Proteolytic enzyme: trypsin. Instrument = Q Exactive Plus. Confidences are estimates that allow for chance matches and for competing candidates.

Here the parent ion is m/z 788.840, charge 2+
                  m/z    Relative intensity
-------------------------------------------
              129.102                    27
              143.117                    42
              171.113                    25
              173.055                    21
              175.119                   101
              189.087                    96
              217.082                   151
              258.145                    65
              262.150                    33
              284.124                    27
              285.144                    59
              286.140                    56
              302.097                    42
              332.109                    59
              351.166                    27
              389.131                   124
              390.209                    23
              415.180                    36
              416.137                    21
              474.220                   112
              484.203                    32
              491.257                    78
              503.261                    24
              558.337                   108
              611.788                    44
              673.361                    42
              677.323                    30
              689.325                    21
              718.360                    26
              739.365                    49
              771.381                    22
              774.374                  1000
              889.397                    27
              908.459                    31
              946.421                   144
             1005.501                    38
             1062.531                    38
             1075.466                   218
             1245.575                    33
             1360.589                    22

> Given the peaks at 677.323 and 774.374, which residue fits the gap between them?
The spacing comes out at 97.051. That corresponds to proline (P), residue mass 97.053.

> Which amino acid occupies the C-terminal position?
Arginine, R.

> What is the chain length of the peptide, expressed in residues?
Length: 15 residues.

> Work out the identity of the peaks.
y1 +R = 175.119, y2 +S = 262.150, y3 +Q = 390.209, y4 +T = 491.257, y6 +GE = 677.323, y7 +P = 774.374, y8 +D = 889.397, y9 +G = 946.421, y10 +E = 1075.466, y12 +GI = 1245.575, y13 +D = 1360.589, b2 +SE = 217.082, b3 +D = 332.109, b4 +G = 389.131, b5-H2O = 484.203, a2 = 189.087, internal GI-CO = 143.117, internal GI = 171.113, internal DG = 173.055, internal PGE = 284.124, internal DGI = 286.140, internal EDG = 302.097, internal EDGI = 415.180

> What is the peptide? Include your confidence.
SEDGIEGDPGETQSR (99%)

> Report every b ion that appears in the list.
b2, b3 and b4.

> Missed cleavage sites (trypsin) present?
Missed cleavages: none.